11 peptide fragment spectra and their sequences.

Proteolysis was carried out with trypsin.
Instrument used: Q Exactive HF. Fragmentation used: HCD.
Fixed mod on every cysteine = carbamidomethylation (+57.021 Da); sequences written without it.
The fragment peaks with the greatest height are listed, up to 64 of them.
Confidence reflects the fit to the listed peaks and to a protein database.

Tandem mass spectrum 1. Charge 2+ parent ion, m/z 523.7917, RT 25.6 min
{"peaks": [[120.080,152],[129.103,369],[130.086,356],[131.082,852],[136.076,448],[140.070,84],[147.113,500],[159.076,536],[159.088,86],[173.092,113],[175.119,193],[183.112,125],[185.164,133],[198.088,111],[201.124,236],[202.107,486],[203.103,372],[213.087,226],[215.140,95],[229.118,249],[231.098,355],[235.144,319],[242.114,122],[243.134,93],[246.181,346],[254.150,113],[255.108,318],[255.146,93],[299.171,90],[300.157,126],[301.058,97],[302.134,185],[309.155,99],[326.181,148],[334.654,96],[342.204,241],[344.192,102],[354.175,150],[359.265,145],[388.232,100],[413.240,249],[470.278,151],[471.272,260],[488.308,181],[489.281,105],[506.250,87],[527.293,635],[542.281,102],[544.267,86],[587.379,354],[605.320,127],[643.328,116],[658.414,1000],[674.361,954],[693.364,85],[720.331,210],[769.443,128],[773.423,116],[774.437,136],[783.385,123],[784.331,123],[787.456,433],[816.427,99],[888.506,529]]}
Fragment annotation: 129.10 is y1-18; 130.09 is y1-17; 131.08 is a2; 147.11 is y1; 159.08 is b2; 242.11 is b3-18; 246.18 is y2; 300.16 is internal-EAV; 302.13 is internal-ATE; 342.20 is internal-VEL; 359.27 is y3; 413.24 is internal-AVEL; 488.31 is y4; 587.38 is y5; 658.41 is y6; 769.44 is y7-18; 783.39 is b8-18; 787.46 is y7; 888.51 is y8
Candidate: SATEAVELVK
Conf.: confident
Molecular formula: C45H79N11O17
Calculated mass: 1045.5655 Da
Error: +3.2 ppm
Residues the ladder does not order: S1-A2

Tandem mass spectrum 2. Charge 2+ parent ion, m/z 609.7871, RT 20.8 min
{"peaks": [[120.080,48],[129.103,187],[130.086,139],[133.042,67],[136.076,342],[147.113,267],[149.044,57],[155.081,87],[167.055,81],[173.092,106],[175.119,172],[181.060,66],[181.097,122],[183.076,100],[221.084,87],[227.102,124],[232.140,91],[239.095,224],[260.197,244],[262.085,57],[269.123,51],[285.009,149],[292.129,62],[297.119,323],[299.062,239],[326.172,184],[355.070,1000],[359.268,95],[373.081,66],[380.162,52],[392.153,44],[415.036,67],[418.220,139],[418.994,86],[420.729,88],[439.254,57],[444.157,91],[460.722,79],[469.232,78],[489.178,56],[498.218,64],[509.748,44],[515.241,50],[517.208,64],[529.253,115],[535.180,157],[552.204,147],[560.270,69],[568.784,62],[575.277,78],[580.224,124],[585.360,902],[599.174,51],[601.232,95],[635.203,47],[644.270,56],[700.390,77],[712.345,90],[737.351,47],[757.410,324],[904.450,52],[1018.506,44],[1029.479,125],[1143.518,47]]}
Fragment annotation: 129.10 is y1-18; 130.09 is y1-17; 147.11 is y1; 173.09 is a2; 183.08 is b2-18; 260.20 is y2; 297.12 is b3-18; 326.17 is internal-PEV; 359.27 is y3; 439.25 is internal-PEVL; 444.16 is b4-18; 509.75 is y9^2+; 585.36 is y5; 700.39 is y6; 757.41 is y7; 904.45 is y8
Candidate: EANM[+15.9949]GDPEVLK
Conf.: confident
Molecular formula: C50H83N13O20S
Calculated mass: 1217.5598 Da
Error: -0.1 ppm
Residues the ladder does not order: E1-A2, P7-E8

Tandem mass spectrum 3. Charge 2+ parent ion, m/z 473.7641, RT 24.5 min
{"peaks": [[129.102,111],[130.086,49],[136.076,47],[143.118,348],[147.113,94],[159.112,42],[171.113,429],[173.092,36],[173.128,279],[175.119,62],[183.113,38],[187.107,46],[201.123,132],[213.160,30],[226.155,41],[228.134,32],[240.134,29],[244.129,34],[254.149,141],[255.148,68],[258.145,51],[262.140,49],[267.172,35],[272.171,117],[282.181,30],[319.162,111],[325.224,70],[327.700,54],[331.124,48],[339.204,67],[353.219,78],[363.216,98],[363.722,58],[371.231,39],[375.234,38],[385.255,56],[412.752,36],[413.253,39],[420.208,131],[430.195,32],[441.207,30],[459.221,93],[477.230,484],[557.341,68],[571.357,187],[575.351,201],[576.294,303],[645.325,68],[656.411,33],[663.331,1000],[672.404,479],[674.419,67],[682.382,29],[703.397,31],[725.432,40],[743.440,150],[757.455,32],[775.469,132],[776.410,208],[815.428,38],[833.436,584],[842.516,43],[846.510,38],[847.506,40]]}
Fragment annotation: 129.10 is y1-18; 130.09 is y1-17; 143.12 is a2; 147.11 is y1; 159.11 is internal-SV-28; 171.11 is b2; 173.13 is internal-IS-28; 183.11 is internal-IS-18; 187.11 is internal-SV; 201.12 is internal-IS; 240.13 is internal-GIS-18; 244.13 is y2-18; 258.15 is internal-GIS; 262.14 is y2; 319.16 is y3; 331.12 is internal-GTGD; 353.22 is b4-18; 371.23 is b4; 420.21 is y4; 459.22 is y5-18; 477.23 is y5; 576.29 is y6; 645.33 is y7-18; 663.33 is y7; 776.41 is y8; 815.43 is y9-18; 833.44 is y9
Candidate: LGISVGTGDK
Conf.: confident
Molecular formula: C40H71N11O15
Calculated mass: 945.5131 Da
Error: +0.6 ppm
Residues the ladder does not order: none

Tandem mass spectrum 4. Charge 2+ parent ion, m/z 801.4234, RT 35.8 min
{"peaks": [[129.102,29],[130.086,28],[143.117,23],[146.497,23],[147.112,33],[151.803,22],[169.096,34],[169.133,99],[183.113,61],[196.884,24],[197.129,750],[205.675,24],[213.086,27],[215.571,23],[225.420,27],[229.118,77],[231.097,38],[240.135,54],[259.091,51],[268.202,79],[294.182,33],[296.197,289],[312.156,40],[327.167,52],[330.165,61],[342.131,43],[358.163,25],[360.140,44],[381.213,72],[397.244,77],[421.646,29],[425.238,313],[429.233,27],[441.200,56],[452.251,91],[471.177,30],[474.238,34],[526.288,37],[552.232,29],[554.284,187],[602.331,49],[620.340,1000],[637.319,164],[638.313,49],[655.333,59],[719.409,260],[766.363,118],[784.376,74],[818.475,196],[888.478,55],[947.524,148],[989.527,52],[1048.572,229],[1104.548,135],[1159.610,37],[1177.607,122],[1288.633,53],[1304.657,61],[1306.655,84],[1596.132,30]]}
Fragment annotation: 129.10 is y1-18; 130.09 is y1-17; 147.11 is y1; 169.10 is internal-PA; 169.13 is a2; 197.13 is b2; 213.09 is internal-ET-18; 229.12 is internal-VE; 231.10 is internal-ET; 240.14 is internal-PAA; 259.09 is internal-EE; 268.20 is a3; 294.18 is y2; 296.20 is b3; 312.16 is internal-TEV-18; 327.17 is internal-PAAS; 330.17 is internal-TEV; 342.13 is internal-EET-18; 358.16 is internal-VEE; 360.14 is internal-EET; 381.21 is y3; 397.24 is a4; 425.24 is b4; 429.23 is internal-TEVV; 452.25 is y4; 474.24 is internal-PAASF; 526.29 is a5; 554.28 is b5; 602.33 is y6-18; 620.34 is y6; 637.32 is b6-18; 655.33 is b6; 719.41 is y7; 766.36 is b7-18; 784.38 is b7; 818.48 is y8; 947.52 is y9; 1048.57 is y10; 1159.61 is y11-18; 1177.61 is y11; 1288.63 is y12-18; 1306.66 is y12
Candidate: [+26.0157]-LGVEETEVVPAASFK
Conf.: probable
Calculated mass: 1600.8348 Da
Error: -1.6 ppm
Residues the ladder does not order: L1-G2, P10-A11

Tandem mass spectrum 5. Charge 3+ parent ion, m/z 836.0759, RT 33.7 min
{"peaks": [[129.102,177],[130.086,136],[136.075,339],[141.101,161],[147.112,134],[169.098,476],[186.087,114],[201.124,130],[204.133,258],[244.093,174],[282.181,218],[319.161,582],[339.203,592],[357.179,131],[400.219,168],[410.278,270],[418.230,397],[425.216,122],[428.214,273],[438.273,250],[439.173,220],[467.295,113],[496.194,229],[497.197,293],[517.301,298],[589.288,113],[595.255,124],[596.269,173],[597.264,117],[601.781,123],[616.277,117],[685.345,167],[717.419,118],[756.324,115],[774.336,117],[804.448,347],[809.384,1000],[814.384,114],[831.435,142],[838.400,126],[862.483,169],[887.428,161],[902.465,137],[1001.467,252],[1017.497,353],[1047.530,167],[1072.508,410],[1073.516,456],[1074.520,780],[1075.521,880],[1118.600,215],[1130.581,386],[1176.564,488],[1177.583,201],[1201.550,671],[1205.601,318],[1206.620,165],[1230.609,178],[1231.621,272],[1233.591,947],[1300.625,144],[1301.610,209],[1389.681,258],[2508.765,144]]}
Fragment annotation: 129.10 is y1-18; 130.09 is y1-17; 136.08 is Imm-Y; 147.11 is y1; 204.13 is y2; 319.16 is y3; 400.22 is y4-18; 418.23 is y4; 428.21 is internal-LNAE; 517.30 is y5; 616.28 is b5; 717.42 is y7; 756.32 is b7-18; 774.34 is b7; 804.45 is y8; 887.43 is b8; 1001.47 is b9; 1047.53 is y10; 1072.51 is b10; 1073.52 is b10 isotope; 1201.55 is b11; 1205.60 is y12; 1300.63 is b12
Candidate: YDTVHGTLNAEVSANESSIVVN[+0.9840]GK selected as M+1
Conf.: probable
Molecular formula: C106H169N29O41
Calculated mass: 2504.2031 Da
Residues the ladder does not order: Y1-H5, G6-T7, S13-A14, N15-E16, S18-I19

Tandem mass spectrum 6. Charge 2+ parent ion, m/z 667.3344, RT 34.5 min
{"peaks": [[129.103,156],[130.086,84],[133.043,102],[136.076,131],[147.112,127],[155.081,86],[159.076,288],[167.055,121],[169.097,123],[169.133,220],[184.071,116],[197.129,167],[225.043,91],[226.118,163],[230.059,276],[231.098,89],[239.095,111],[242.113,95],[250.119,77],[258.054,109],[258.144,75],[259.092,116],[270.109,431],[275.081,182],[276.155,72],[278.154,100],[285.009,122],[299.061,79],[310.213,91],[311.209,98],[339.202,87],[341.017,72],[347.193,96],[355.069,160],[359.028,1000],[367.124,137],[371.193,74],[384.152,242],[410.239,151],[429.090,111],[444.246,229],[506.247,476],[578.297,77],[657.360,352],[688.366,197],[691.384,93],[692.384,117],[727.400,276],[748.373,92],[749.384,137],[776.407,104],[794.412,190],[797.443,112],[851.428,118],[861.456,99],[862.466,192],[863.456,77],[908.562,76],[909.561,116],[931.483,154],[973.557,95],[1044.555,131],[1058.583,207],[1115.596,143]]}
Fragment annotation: 129.10 is y1-18; 130.09 is y1-17; 133.04 is a1; 147.11 is y1; 258.05 is b2-17; 275.08 is b2; 278.15 is y2; 506.25 is y4; 748.37 is y6; 861.46 is y7; 862.47 is y7 isotope
Candidate: CNPVILEPMMK selected as M+2
Conf.: probable
Molecular formula: C57H98N14O16S3
Calculated mass: 1330.6447 Da
Residues the ladder does not order: C1-N2, P3-V4, L6-E7, P8-M9

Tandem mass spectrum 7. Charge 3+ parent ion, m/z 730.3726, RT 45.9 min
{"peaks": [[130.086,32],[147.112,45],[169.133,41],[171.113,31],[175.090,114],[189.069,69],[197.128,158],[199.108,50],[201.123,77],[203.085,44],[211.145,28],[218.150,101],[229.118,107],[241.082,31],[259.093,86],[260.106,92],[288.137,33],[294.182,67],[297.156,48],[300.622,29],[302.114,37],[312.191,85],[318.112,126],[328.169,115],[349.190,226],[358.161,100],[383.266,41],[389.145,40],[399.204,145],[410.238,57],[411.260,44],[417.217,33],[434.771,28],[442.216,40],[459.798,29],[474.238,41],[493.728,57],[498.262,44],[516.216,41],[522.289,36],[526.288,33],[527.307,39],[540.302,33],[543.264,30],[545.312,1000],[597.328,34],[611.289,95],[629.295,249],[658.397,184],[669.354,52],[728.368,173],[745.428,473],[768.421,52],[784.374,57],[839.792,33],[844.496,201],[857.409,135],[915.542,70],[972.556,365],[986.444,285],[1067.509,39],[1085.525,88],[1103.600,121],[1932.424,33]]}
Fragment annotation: 130.09 is y1-17; 147.11 is y1; 169.13 is internal-PV-28; 171.11 is internal-AV; 175.09 is a2; 189.07 is internal-MG; 197.13 is internal-PV; 199.11 is internal-PT; 201.12 is y2-17; 203.09 is b2; 211.15 is internal-IP; 218.15 is y2; 229.12 is internal-VE; 241.08 is internal-EE-18; 259.09 is internal-EE; 260.11 is internal-MGA; 288.14 is internal-VMG; 294.18 is internal-PTI-18; 312.19 is internal-PTI; 318.11 is b3; 328.17 is internal-PVM; 349.19 is y3; 358.16 is internal-VEE; 399.20 is internal-PVMA; 411.26 is internal-PTIV; 516.22 is b5; 540.30 is internal-PTIVE; 545.31 is y5; 611.29 is b6-18; 629.30 is b6; 658.40 is y6; 728.37 is b7; 745.43 is y7; 844.50 is y8; 857.41 is b8; 915.54 is y9; 972.56 is y10; 986.44 is b9; 1067.51 is b10-18; 1085.53 is b10; 1103.60 is y11
Candidate: MADPTIVEEVMGAVSIPVMAK selected as M+1
Conf.: confident
Molecular formula: C95H162N22O30S3
Calculated mass: 2187.0989 Da
Residues the ladder does not order: M1-A2, P4-T5, P17-V18

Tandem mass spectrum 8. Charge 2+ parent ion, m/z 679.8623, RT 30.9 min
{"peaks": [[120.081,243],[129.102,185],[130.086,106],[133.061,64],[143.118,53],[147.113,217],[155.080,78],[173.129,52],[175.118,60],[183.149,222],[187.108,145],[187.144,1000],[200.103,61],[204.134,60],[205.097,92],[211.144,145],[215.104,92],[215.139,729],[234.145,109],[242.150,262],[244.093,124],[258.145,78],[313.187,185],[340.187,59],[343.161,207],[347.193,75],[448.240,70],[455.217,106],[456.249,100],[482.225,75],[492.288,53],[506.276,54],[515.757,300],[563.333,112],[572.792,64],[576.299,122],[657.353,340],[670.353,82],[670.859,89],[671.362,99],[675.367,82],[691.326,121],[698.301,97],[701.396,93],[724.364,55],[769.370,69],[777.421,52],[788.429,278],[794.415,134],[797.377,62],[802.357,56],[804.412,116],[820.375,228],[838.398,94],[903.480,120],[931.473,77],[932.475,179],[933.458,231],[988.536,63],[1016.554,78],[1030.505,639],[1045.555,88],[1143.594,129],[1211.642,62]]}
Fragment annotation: 129.10 is y1-18; 130.09 is y1-17; 147.11 is y1; 183.15 is internal-LP-28; 187.11 is internal-VS; 187.14 is a2; 211.14 is internal-LP; 215.10 is internal-DV; 215.14 is b2; 234.15 is y2; 244.09 is internal-DQ; 340.19 is internal-PLE; 343.16 is internal-QDV; 448.24 is y4; 455.22 is internal-PLED; 515.76 is y9^2+; 576.30 is y5; 670.35 is p-18^2+; 670.86 is p-18^2+ isotope; 671.36 is p-18^2+ 2nd isotope; 691.33 is y6; 698.30 is internal-PLEDQD; 802.36 is y7-18; 820.38 is y7; 933.46 is y8; 1030.51 is y9; 1143.59 is y10
Candidate: TILPLEDQDVSK selected as M+1
Conf.: probable
Molecular formula: C59H100N14O22
Calculated mass: 1356.7137 Da
Residues the ladder does not order: T1-I2, D9-V10

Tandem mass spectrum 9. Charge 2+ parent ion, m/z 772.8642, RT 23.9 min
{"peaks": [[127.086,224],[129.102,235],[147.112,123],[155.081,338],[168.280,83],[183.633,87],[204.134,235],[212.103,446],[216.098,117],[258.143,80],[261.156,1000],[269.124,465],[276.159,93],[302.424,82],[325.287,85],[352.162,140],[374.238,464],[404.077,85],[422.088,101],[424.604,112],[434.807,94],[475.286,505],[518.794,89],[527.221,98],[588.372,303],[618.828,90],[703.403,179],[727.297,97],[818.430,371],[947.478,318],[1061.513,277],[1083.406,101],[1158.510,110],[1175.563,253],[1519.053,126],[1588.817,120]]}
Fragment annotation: 127.09 is a2; 129.10 is y1-18; 147.11 is y1; 155.08 is b2; 204.13 is y2; 212.10 is b3; 216.10 is internal-TN; 261.16 is y3; 269.12 is b4; 352.16 is b5-18; 374.24 is y4; 475.29 is y5; 588.37 is y6; 703.40 is y7; 727.30 is b8; 818.43 is y8; 947.48 is y9; 1061.51 is y10; 1175.56 is y11
Candidate: [+26.0157]-AGGGTNNEDDLTLGGK
Conf.: probable
Calculated mass: 1543.7114 Da
Error: +1.6 ppm
Residues the ladder does not order: A1-G2

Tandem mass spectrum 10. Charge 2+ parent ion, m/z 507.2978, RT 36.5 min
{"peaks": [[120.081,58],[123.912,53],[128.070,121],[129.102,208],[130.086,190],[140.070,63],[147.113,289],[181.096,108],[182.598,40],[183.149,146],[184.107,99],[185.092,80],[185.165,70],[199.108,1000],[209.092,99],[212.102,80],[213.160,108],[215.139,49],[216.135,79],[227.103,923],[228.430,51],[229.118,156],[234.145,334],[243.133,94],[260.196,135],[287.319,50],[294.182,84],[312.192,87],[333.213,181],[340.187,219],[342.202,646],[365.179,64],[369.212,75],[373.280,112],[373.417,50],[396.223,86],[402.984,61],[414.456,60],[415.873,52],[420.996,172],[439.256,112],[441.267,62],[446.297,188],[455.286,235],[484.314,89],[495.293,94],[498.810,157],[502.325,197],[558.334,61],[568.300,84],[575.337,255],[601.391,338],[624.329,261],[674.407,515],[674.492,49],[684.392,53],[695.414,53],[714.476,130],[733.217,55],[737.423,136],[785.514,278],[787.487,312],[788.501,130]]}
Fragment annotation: 128.07 is a1; 129.10 is y1-18; 130.09 is y1-17; 147.11 is y1; 185.17 is internal-LV-28; 199.11 is a2; 209.09 is b2-18; 213.16 is internal-LV; 215.14 is y4-17^2+; 216.14 is y2-18; 227.10 is b2; 229.12 is internal-VE; 234.15 is y2; 243.13 is internal-EL; 312.19 is a3; 333.21 is y3; 340.19 is b3; 342.20 is internal-LVE; 439.26 is b4; 446.30 is y4; 455.29 is internal-LVEL; 568.30 is b5; 575.34 is y5; 674.41 is y6; 787.49 is y7
Candidate: [+26.0157]-EALVELVSK
Conf.: probable
Calculated mass: 1012.5805 Da
Error: +0.6 ppm
Residues the ladder does not order: E1-A2

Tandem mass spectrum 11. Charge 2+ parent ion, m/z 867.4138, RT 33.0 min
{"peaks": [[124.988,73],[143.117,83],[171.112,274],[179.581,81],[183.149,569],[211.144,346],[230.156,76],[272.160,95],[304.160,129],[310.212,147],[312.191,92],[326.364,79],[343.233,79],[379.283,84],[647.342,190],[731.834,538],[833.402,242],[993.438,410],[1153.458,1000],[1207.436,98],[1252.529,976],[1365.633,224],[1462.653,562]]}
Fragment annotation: 143.12 is a2; 171.11 is b2; 183.15 is internal-PI-28; 211.14 is internal-PI; 272.16 is b3; 304.16 is y2; 310.21 is internal-PIV; 312.19 is internal-LTP; 647.34 is y5; 731.83 is y12^2+; 833.40 is y7; 993.44 is y8; 1153.46 is y9; 1252.53 is y10; 1365.63 is y11; 1462.65 is y12
Candidate: GLTPIVCCGETLEER
Conf.: confident
Molecular formula: C71H120N20O26S2
Calculated mass: 1732.8124 Da
Error: +0.4 ppm
Residues the ladder does not order: G1-L2, G9-E10, T11-E13, E14-R15